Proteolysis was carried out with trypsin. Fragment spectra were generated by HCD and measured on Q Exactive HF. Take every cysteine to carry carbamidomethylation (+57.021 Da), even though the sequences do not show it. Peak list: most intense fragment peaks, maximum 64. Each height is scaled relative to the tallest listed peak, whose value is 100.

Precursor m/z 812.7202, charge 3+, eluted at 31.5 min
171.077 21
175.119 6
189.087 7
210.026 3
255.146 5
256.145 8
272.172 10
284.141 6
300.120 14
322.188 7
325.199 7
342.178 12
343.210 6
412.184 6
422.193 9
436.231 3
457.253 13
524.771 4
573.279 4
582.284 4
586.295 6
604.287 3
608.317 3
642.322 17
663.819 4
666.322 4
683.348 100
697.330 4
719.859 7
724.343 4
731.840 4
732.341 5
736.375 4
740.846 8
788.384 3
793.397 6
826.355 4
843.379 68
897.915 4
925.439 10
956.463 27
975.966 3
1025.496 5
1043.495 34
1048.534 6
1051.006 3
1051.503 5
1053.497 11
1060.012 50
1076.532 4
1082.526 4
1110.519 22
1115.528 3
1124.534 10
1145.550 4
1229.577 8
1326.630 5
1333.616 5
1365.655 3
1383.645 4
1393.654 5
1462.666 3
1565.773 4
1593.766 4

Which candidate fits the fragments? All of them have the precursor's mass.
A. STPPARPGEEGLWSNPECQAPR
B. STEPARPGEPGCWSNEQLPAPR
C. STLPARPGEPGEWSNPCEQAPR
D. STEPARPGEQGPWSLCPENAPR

D. Matched b and y ions stand at 5 for A, 10 for B, 5 for C and 29 for D.

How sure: confident
Fragment ions: y6 (683.35); y7 (843.38); y19^2+ (1060.01); y9 (1043.50); y8 (956.46); b11 (1110.52); b2-H2O (171.08); b6 (642.32); b3-H2O (300.12); y4 (457.25); y6^2+ (342.18); b10 (1053.50); b9 (925.44); y20^2+ (1124.53); y2 (272.17); y7^2+ (422.19); y10 (1229.58); internal PW-CO (256.15); b14^2+ (740.85); y3-H2O (325.20); b2 (189.09); y5 (586.30); internal PGEQ (412.18); y1 (175.12); internal PW (284.14); y3 (343.21); y19-NH3^2+ (1051.50); a10 (1025.50); y11 (1326.63); y2-NH3 (255.15); b13 (1393.65); b14-H2O^2+ iso1 (732.34); b15 (1593.77); b14-H2O^2+ (731.84); a11 (1082.53); b13^2+ (697.33); y6-NH3 (666.32); y12 (1383.65); y16^2+ (897.92); y7-NH3 (826.36); y11^2+ (663.82); a15 (1565.77); a13 (1365.66); internal PARPGE (608.32); b15-H2O^2+ (788.38); y19-H2O^2+ (1051.01); y20-H2O^2+ (1115.53); b12^2+ (604.29); b14-H2O (1462.67); y17^2+ (975.97)